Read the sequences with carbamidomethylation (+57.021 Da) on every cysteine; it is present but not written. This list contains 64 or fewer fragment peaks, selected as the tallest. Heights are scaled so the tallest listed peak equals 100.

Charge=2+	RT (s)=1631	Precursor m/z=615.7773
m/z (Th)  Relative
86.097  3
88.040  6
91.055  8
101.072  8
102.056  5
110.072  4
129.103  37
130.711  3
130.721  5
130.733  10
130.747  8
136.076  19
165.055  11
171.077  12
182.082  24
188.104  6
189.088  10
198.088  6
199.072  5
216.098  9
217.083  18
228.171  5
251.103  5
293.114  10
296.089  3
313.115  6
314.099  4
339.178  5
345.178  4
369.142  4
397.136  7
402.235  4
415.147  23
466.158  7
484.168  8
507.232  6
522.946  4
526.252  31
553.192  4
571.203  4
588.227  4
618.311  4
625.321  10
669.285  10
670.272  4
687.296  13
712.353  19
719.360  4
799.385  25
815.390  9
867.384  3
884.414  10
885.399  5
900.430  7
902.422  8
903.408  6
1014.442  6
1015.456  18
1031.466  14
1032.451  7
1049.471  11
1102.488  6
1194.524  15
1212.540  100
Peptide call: QSDTSSVKSEY (very high)
PTMs: none
Chemical formula: C50H79N13O23
Theoretical neutral mass: 1229.5412 Da
Mass error: -0.9 ppm
Intensity explained: 55%
Bond coverage: 8 of 10
Protein's organism: Homo sapiens
Measured neutral mass: 1229.540 Da
Peak identities: y4 526.252; y7 799.385; y1 182.082; b4-17 415.147; y6 712.353; imm. Y 136.076; y9 1015.456; int(DT) 217.083; b10-18 1031.466; b7-18 687.296; int(TS-18) 171.077; b10 1049.471; int(TS) 189.088; y2-18 293.114; y5 625.321; b8-18 815.390; b2 216.098; b9-18 902.422; a1 101.072; y8 900.430; b10-17 1032.451; a2 188.104; b3-18 313.115; imm. D 88.040; b2-18 198.088; b9-17 903.408; y10 1102.488; b2-17 199.072; int(VK) 228.171; imm. E 102.056; b6-18 588.227; int(KSE) 345.178; int(SSVK) 402.235; b3-17 314.099

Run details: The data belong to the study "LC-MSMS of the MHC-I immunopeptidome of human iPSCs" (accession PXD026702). The sample analysed here came from Homo sapiens. The experiment did not involve protease digestion of the sample. MS instrument: Q Exactive HF.